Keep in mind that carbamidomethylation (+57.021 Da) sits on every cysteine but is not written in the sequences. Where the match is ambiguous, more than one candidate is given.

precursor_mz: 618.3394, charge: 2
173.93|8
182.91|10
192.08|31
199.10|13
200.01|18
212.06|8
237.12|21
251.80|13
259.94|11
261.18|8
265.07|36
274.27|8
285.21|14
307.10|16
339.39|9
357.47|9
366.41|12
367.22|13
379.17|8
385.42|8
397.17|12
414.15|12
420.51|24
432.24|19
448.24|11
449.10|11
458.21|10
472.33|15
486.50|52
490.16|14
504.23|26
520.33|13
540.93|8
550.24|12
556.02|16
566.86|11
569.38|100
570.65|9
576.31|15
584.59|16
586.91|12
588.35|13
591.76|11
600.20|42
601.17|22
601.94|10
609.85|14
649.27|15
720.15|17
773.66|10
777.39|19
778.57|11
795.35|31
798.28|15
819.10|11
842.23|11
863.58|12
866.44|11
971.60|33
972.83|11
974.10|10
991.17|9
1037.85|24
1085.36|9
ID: YTPTGETIVVR
Certainty: 0.99
Chemical formula: C55H90N14O18
Calculated mass: 1234.6558 Da
Precursor error: +6.9 ppm
Intensity explained: 19%
Cleavages seen: 6 of 10
Source protein: Sensor histidine kinase CusS (cusS, P77485)
Position in protein: 390-400
Explained peaks:
173.93|8 ?
182.91|10 ?
192.08|31 ?
199.10|13 ?
200.01|18 ?
212.06|8 ?
237.12|21 a2
251.80|13 ?
259.94|11 ?
261.18|8 ?
265.07|36 b2
274.27|8 y2
285.21|14 ?
307.10|16 ?
339.39|9 ?
357.47|9 ?
366.41|12 ?
367.22|13 ?
379.17|8 ?
385.42|8 ?
397.17|12 ?
414.15|12 ?
420.51|24 ?
432.24|19 ?
448.24|11 ?
449.10|11 ?
458.21|10 ?
472.33|15 ?
486.50|52 y4 or y9++
490.16|14 ?
504.23|26 ?
520.33|13 b5
540.93|8 ?
550.24|12 ?
556.02|16 ?
566.86|11 ?
569.38|100 ?
570.65|9 ?
576.31|15 ?
584.59|16 ?
586.91|12 ?
588.35|13 ?
591.76|11 ?
600.20|42 ?
601.17|22 ?
601.94|10 ?
609.85|14 ?
649.27|15 b6
720.15|17 ?
773.66|10 y7
777.39|19 ?
778.57|11 ?
795.35|31 ?
798.28|15 ?
819.10|11 ?
842.23|11 ?
863.58|12 b8
866.44|11 ?
971.60|33 y9
972.83|11 ?
974.10|10 ?
991.17|9 ?
1037.85|24 ?
1085.36|9 ?

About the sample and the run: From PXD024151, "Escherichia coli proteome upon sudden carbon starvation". The specimen is from Escherichia coli. The sample: material: cells. Proteolysis: trypsin. Note that the data were acquired on LTQ Orbitrap Elite with CID fragmentation. Expect fragment mass errors of up to 0.5 m/z.